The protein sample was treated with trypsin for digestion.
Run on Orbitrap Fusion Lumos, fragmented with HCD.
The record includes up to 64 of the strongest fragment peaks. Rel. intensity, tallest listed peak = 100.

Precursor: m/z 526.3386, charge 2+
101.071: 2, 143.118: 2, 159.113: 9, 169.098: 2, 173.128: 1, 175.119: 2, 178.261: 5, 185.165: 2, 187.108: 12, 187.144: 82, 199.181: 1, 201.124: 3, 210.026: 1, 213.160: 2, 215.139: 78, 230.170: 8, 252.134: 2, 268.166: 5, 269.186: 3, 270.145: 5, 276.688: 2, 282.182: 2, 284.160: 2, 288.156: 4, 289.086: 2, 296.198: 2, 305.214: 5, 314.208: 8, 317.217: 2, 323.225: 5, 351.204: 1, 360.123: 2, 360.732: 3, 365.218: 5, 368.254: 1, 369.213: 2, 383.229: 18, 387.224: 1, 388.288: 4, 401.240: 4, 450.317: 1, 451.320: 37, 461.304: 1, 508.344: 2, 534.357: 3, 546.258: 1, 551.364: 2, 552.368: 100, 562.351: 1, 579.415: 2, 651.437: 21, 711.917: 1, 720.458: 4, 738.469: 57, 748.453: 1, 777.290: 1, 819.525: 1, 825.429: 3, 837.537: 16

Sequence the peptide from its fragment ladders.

The precursor at m/z 526.3386, charge 2+, has a neutral mass of 1050.663 Da.

y ladder (C-terminus first), start = water + proton (19.018):
y1 451.320: +432.302 = K(+304.21)
y2 552.368: +101.048 = T
y3 651.437: +99.069 = V
y4 738.469: +87.032 = S
y5 837.537: +99.068 = V
Delta (MH+ - last y): 214.13 = possibly L/I + T

The b ions, taken from the N-terminus, build up from a proton (1.007):
b2 215.139: +214.132 = possibly L/I + T
b3 314.208: +99.069 = V
b4 401.240: +87.032 = S
From the end of the b ladder to the whole peptide (MH+, less water): 632.42 = unidentified residues

From these steps alone: <gap 214.132>VSVTK[TMTpro].

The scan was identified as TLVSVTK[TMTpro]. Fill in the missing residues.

- TL: calculated 214.132, observed 214.132
Calculated mass 1050.661 Da; observed 1050.663 Da.

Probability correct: 98%
Assignments:
451.320: y1
552.368: y2
651.437: y3
738.469: y4
837.537: y5
215.139: b2
314.208: b3
401.240: b4
534.357: y2-H2O
720.458: y4-H2O
360.732: y4-H2O^2
819.525: y5-H2O
296.198: b3-H2O
383.229: b4-H2O
187.144: a2
159.113: int. VS-CO
169.098: int. VS-H2O
173.128: int. VT-CO
185.165: int. LV-CO
187.108: int. VS
201.124: int. VT
213.160: int. LV
270.145: int. SVT-H2O
288.156: int. SVT
387.224: int. VSVT
305.214: whole tag